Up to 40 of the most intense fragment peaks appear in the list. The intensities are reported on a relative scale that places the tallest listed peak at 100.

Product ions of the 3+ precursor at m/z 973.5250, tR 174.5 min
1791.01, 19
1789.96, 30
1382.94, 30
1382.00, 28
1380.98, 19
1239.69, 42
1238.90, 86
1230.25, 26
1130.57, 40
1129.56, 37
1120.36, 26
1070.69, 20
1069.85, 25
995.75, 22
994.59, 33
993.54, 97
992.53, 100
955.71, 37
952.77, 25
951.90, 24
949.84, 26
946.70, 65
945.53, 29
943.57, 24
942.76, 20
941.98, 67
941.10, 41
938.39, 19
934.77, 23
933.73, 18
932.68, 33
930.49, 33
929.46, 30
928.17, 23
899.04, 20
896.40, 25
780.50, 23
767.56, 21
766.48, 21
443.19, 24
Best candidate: (+229.16)-NVPILYTASQAC(+57.02)LQHPDVAAYK(+229.16) picked at isotope +1 (very low)
Neutral mass: 2917.553 Da (M+1 peak)
Ions assigned:
1791.01, 19 = ?
1789.96, 30 = ?
1382.94, 30 = ?
1382.00, 28 = ?
1380.98, 19 = ?
1239.69, 42 = ?
1238.90, 86 = ?
1230.25, 26 = ?
1130.57, 40 = ?
1129.56, 37 = y(8)+
1120.36, 26 = ?
1070.69, 20 = ?
1069.85, 25 = b(17)++
995.75, 22 = ?
994.59, 33 = ?
993.54, 97 = ?
992.53, 100 = y(7)+
955.71, 37 = ?
952.77, 25 = ?
951.90, 24 = ?
949.84, 26 = ?
946.70, 65 = ?
945.53, 29 = ?
943.57, 24 = ?
942.76, 20 = ?
941.98, 67 = ?
941.10, 41 = ?
938.39, 19 = ?
934.77, 23 = ?
933.73, 18 = ?
932.68, 33 = ?
930.49, 33 = ?
929.46, 30 = b(6)+
928.17, 23 = ?
899.04, 20 = ?
896.40, 25 = ?
780.50, 23 = y(5)+
767.56, 21 = ?
766.48, 21 = b(5)+
443.19, 24 = b(2)+

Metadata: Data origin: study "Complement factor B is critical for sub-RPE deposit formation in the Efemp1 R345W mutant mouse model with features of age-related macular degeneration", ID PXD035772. Organism of origin: Mus musculus. Proteins were proteolysed with trypsin. Setup: Orbitrap Fusion Lumos, CID. Expect fragment mass errors of up to 0.5 m/z.